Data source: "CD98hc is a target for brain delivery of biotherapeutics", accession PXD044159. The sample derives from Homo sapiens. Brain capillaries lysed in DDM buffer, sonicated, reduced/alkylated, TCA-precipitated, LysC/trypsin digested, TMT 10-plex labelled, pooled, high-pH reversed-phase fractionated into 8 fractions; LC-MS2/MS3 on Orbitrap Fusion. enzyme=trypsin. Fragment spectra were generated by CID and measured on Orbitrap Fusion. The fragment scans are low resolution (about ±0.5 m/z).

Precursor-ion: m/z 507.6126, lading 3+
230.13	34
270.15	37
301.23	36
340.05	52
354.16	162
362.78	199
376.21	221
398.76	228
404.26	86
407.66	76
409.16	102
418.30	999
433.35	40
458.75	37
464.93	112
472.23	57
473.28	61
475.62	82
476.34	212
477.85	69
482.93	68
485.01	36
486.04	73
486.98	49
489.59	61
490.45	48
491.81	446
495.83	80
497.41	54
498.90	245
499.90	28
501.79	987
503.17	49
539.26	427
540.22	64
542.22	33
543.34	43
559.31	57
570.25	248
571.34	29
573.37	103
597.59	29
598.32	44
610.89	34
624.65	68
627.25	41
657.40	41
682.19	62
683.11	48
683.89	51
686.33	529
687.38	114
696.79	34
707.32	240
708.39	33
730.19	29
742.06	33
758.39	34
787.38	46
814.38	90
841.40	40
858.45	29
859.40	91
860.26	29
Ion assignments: y1 +K[TMT6plex] 376.21, y2 +Y 539.26, y3 +F 686.33, y4 +Q 814.38, y5 2+ +H 476.34, y8 2+ +PGD 610.89, b1 +[TMT6plex]-A 301.23, b4 +PGD 570.25, b5 +H 707.32, b5 2+ 354.16, b6 2+ +Q 418.30, b7 2+ +F 491.81, b8 2+ +Y 573.37, b6-H2O 2+ 409.16, precursor-H2O 3+ 501.79, y2 iso1 540.22, b4 iso1 571.34, y3 iso1 687.38, b5 iso1 708.39
Ranked matches:
#1 [TMT6plex]-APGDHQFYK[TMT6plex] (99%)
Modified residues: a TMT 6/10/11-plex tag on the N-terminus and a TMT 6/10/11-plex tag on K9
Precursor mass error: -1.9 ppm
Intensity explained: 64%
Bond coverage: 6 of 8
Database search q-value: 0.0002
Organism: Homo sapiens
Measured neutral mass: 1519.816 Da